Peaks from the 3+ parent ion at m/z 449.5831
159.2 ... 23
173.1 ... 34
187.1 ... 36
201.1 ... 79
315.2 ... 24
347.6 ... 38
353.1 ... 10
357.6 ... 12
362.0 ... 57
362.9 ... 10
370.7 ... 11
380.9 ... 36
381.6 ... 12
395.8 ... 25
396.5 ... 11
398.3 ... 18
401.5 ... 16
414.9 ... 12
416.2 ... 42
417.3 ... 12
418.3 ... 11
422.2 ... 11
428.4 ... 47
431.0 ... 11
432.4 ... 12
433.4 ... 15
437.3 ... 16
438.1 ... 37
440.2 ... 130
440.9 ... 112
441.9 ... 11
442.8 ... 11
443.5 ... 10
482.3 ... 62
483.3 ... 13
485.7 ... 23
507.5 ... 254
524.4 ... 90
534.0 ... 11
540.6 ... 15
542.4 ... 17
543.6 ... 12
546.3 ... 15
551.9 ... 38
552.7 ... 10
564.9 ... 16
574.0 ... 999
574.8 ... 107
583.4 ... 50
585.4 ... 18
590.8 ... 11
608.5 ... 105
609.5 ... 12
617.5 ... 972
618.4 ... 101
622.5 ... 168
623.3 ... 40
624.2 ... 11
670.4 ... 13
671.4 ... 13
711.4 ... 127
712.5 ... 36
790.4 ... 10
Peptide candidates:
1. ISVKEPM[+15.9949]QTGIK: near certain
Monoisotopic mass: 1345.7275 Da
Precursor mass error: -0.0 ppm
Bonds covered: 6 of 11
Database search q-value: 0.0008
Measured neutral mass: 1345.727 Da
Order not shown by the fragments: P6-T9, G10-K12
Peak annotations: y3++ +GIK = 159.2; y7++ = 395.8; y9++ +KE = 524.4; y10++ +V = 574.0; y11++ +S = 617.5; b2 +IS = 201.1; b4 +VK = 428.4; y11-H2O++ = 608.5; a2 = 173.1

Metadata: Species of origin: Magallana gigas. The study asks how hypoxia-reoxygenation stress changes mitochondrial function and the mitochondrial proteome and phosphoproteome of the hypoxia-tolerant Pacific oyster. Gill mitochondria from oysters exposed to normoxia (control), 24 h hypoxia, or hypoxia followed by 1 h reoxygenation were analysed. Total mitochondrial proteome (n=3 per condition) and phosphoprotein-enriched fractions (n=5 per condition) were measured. Conditions of this sample: material: gill mitochondria; extract: phosphoprotein-enriched mitochondrial proteins. The enzyme used for digestion was trypsin. Fragment masses are of low resolution, good to about 0.5 m/z.